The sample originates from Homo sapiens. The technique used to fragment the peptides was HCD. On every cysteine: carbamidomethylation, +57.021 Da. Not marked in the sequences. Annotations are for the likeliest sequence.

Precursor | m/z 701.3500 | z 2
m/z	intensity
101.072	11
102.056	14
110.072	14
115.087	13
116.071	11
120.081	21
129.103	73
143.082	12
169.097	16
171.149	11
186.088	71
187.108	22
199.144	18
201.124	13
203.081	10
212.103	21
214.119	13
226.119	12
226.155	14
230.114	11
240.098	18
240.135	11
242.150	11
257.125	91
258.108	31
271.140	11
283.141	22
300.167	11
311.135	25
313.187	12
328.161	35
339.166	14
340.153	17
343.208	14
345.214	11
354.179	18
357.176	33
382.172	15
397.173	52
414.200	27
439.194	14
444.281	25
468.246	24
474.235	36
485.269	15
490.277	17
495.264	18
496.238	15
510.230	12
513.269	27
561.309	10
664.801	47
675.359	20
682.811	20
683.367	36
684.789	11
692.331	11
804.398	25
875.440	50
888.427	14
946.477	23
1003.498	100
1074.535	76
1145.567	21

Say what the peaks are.
1003.498 [y(10)], 257.125 [b(3)], 1074.535 [y(11)], 186.088 [b(2)], 875.440 [y(8)], 328.161 [b(4)], 804.398 [y(7)], 311.135 [b(4)-17], 946.477 [y(9)], 187.108 [y(2)], 1145.567 [y(12)], 120.081 [immonium F], 675.359 [y(6)], 240.098 [b(3)-17], 490.277 [y(4)], 169.097 [y(2)-18], 382.172 [b(5)-17], 343.208 [y(3)], 102.056 [immonium E], 439.194 [b(6)-17], 115.087 [internal AA-28], 214.119 [internal AAA], 510.230 [b(7)-17], 143.082 [internal AA], 116.071 [y(1)], 300.167 [a(4)], 271.140 [internal AAAG], 561.309 [y(5)]

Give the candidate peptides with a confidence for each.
{"ANAAAGAAENAFRAP": "firm"}

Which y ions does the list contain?
y1, y2, y3, y4, y5, y6, y7, y8, y9, y10, y11 and y12.

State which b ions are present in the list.
b2, b3 and b4.

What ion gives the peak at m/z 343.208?
m/z 343.208, ion y(3), the last 3 residues (RAP), charge 1+.

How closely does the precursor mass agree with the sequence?
A theoretical m/z of 701.3471 puts the error at +4.1 ppm.